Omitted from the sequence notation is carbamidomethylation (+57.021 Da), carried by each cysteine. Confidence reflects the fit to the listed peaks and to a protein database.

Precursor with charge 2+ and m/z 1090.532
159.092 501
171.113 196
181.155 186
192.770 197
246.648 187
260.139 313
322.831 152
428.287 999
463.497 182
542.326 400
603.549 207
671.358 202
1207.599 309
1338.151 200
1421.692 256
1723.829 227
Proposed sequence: GITWGEDTLMEYLENPK(prop)K (35%)
Assignments: 428.29 y3+; 159.09 W immonium; 542.33 y4+; 1207.60 y9+; 171.11 b2+

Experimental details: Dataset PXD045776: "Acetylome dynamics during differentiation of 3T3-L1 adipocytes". Sample species: Mus musculus. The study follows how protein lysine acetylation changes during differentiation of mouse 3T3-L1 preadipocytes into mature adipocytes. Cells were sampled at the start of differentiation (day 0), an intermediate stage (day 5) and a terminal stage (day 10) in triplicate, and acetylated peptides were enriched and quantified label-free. Sample conditions: strain: 3T3-L1; material: differentiating adipocyte cells; extract: acetyl-lysine peptide immunoaffinity enrichment. Digestion protease: trypsin. The measurements were made on Q Exactive HF.